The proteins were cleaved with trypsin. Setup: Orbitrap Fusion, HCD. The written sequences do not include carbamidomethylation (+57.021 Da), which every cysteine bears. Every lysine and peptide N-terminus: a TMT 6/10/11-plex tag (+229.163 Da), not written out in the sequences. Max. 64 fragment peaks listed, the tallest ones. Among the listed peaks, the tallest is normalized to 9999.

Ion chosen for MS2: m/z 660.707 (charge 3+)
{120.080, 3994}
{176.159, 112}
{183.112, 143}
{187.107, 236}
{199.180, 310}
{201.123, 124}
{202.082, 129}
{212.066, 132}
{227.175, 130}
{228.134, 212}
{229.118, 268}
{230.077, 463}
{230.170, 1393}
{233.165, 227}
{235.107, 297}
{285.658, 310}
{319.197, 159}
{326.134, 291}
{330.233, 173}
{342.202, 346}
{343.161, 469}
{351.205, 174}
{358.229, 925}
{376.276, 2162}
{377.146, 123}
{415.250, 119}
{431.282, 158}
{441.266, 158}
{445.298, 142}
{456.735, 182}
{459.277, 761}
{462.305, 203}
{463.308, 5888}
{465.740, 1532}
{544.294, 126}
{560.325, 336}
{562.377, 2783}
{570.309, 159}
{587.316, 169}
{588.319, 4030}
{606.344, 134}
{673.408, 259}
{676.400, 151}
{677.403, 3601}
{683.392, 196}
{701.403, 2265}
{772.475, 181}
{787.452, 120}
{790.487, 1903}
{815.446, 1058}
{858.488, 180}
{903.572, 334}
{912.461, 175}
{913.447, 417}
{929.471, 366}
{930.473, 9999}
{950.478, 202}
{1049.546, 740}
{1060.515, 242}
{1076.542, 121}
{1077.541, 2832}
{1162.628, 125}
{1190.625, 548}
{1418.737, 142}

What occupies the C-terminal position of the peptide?
The residue is lysine (K).

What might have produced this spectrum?
QTELNDFLLDVSK (very strong, 99%)

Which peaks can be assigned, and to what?
376.276 (y1 +K), 463.308 (y2 +S), 562.377 (y3 +V), 677.403 (y4 +D), 790.487 (y5 +L), 903.572 (y6 +L), 358.229 (b1 +Q), 459.277 (b2 +T), 588.319 (b3 +E), 701.403 (b4 +L), 815.446 (b5 +N), 930.473 (b6 +D), 1077.541 (b7 +F), 1190.625 (b8 +L), 1418.737 (b10 +LD), 445.298 (y2-H2O), 772.475 (y5-H2O), 441.266 (b2-H2O), 570.309 (b3-H2O), 683.392 (b4-H2O), 912.461 (b6-H2O), 913.447 (b6-NH3), 1060.515 (b7-NH3), 330.233 (a1), 431.282 (a2), 560.325 (a3), 673.408 (a4), 787.452 (a5), 1049.546 (a7), 1162.628 (a8), 187.107 (internal VS), 199.180 (internal LL-CO), 201.123 (internal LD-CO), 202.082 (internal ND-CO), 227.175 (internal LL), 228.134 (internal LN), 229.118 (internal LD), 230.077 (internal ND), 342.202 (internal LLD), 343.161 (internal LND), 377.146 (internal NDF), 120.080 (imm F), 230.170 (intact tag)